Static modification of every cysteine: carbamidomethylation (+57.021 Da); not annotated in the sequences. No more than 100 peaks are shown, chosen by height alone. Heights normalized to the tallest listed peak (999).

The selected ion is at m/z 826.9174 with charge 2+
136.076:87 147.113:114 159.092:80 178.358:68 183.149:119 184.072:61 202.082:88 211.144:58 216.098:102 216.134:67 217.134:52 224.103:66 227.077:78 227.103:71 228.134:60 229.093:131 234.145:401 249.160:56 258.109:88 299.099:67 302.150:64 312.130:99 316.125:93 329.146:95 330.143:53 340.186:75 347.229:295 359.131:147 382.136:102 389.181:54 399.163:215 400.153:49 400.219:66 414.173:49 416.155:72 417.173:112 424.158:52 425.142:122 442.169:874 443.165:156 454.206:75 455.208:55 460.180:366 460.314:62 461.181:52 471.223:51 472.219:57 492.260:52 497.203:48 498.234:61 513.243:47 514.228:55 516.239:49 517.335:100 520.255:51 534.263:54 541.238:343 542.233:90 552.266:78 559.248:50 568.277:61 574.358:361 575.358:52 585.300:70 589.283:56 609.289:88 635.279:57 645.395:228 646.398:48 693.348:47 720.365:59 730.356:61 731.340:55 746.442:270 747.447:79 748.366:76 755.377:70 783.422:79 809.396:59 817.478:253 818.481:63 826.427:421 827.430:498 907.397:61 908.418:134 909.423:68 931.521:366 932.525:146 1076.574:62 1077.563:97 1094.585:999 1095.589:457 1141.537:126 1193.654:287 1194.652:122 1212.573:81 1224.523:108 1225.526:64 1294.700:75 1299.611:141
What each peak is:
| m/z | ion |
|---|---|
| 147.113 | y1 +K |
| 234.145 | y2 +S |
| 347.229 | y3 +I |
| 460.314 | y4 +I |
| 517.335 | y5 +G |
| 574.358 | y6 +G |
| 645.395 | y7 +A |
| 746.442 | y8 +T |
| 817.478 | y9 +A |
| 931.521 | y10 +N |
| 1094.585 | y11 +Y |
| 1193.654 | y12 +V |
| 1294.700 | y13 +T |
| 359.131 | b3 +[Carbamyl]-SNN |
| 460.180 | b4 +T |
| 559.248 | b5 +V |
| 907.397 | b8 +YNA |
| 216.134 | y2-H2O |
| 1076.574 | y11-H2O |
| 1077.563 | y11-NH3 |
| 227.077 | b2-H2O |
| 442.169 | b4-H2O |
| 541.238 | b5-H2O |
| 216.098 | internal NT |
| 228.134 | internal GGI |
| 229.093 | internal NN |
| 312.130 | internal NNT-H2O |
| 330.143 | internal NNT |
| 136.076 | Y immonium |
| 461.181 | b4 iso1 |
| 575.358 | y6 iso1 |
| 646.398 | y7 iso1 |
| 747.447 | y8 iso1 |
| 818.481 | y9 iso1 |
| 932.525 | y10 iso1 |
| 1095.589 | y11 iso1 |
| 1194.652 | y12 iso1 |
Candidate: [Carbamyl]-SNNTVYNATAGGIISK
Posterior probability: 0.85
Also possible: none close
PTMs: carbamylation on the N-terminus
Formula: C69H113N21O26
Calculated monoisotopic mass: 1651.8166 Da
Matched intensity: 58%
Bonds covered: 13 of 15
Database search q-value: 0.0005
Measured neutral mass: 1651.820 Da

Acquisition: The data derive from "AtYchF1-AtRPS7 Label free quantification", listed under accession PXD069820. Derived from Arabidopsis thaliana. Sample details: material: whole seedlings; time: 11 days old. Peptides were produced with trypsin as the protease. For these measurements the instrument was Orbitrap Fusion Lumos and fragmentation was done by HCD.